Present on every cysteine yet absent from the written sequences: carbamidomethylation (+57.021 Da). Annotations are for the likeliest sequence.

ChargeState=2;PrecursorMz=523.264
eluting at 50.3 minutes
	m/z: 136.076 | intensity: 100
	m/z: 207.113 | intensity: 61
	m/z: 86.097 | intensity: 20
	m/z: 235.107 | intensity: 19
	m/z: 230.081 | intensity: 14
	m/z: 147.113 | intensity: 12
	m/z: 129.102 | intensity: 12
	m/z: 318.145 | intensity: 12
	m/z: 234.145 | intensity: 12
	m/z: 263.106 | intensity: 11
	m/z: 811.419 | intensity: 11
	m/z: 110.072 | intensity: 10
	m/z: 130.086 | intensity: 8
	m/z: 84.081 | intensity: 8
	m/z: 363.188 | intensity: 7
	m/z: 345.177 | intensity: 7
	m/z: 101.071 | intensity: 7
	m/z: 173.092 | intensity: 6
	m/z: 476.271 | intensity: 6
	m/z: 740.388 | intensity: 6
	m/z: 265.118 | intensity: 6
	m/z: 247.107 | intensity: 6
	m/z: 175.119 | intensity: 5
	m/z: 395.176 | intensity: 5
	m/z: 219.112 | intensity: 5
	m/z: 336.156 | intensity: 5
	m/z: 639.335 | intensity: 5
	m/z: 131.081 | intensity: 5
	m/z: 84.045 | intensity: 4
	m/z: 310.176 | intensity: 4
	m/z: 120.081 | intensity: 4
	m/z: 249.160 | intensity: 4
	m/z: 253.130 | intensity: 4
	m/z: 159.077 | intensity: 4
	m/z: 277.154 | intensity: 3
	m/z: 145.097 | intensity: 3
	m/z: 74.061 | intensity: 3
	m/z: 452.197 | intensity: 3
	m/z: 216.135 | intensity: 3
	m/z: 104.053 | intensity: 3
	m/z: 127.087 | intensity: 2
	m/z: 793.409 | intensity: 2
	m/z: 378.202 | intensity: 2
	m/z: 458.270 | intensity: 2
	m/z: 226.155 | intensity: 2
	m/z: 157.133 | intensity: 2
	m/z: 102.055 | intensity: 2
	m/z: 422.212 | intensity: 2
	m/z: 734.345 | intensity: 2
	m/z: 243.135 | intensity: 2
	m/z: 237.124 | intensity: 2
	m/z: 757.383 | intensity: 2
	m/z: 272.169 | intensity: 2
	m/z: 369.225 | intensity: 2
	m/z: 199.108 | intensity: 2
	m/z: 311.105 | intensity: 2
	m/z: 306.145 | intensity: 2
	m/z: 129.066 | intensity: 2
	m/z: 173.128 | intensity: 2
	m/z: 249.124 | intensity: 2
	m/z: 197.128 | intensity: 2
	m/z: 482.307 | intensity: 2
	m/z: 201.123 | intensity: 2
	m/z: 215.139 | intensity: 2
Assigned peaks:
* 147.113 = y1+ +K
* 234.145 = y2+ +S
* 363.188 = y3+ +E
* 476.271 = y4+ +I
* 639.335 = y5+ +Y
* 740.388 = y6+ +T
* 811.419 = y7+ +A
* 235.107 = b2+ +AY
* 306.145 = b3+ +A
* 129.102 = y1-H2O+
* 130.086 = y1-NH3+
* 216.135 = y2-H2O+
* 345.177 = y3-H2O+
* 793.409 = y7-H2O+
* 207.113 = a2+
* 145.097 = int(AT-CO)
* 173.092 = int(AT)
* 215.139 = int(IE-CO)
* 237.124 = int(TY-CO)
* 243.135 = int(IE)
* 247.107 = int(TY-H2O)
* 249.160 = int(YI-CO)
* 265.118 = int(TY)
* 277.154 = int(YI)
* 318.145 = int(YAT-H2O)
* 336.156 = int(YAT)
* 378.202 = int(TYI)
* 74.061 = Imm-T
* 84.045 = Imm-E-H2O
* 84.081 = Imm-K-NH3
* 86.097 = Imm-L/I
* 102.055 = Imm-E
* 136.076 = Imm-Y
Call: AYATYIESK
Chance of being right: 99%
Competing matches: none close
Theoretical neutral mass: 1044.5128 Da; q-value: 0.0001

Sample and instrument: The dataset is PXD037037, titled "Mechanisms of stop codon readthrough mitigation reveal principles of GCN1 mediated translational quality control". Species listed for the study: Caenorhabditis elegans and Homo sapiens. The proteins had been digested by trypsin. Fragmentation by HCD; spectra measured on Q Exactive HF.